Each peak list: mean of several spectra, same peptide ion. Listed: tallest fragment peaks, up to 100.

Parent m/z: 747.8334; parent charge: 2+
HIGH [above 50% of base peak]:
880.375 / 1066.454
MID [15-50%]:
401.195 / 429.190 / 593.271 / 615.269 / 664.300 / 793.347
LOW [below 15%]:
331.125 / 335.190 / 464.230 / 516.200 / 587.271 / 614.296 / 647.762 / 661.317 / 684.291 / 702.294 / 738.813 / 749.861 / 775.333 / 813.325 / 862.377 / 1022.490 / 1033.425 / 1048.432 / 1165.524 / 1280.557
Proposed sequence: VDDVWSEAEETSK [0.99]
Modified residues: none
Elemental formula: C63H95N15O27
Order not fixed by the main ion series: V1-D2, T11-K13
Assignments: 335.190: y3, 401.195: a4, 429.190: b4, 464.230: y4, 516.200: int(DDVW), 587.271: a5, 593.271: y5, 615.269: b5, 664.300: y6, 684.291: b6-H2O, 702.294: b6, 738.813: parent-H2O^2, 775.333: y7-H2O, 793.347: y7, 813.325: b7-H2O, 862.377: y8-H2O, 880.375: y8, 1048.432: y9-H2O, 1066.454: y9, 1165.524: y10, 1280.557: y11

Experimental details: Sample: Zea mays. For these spectra the fragmentation method was CID.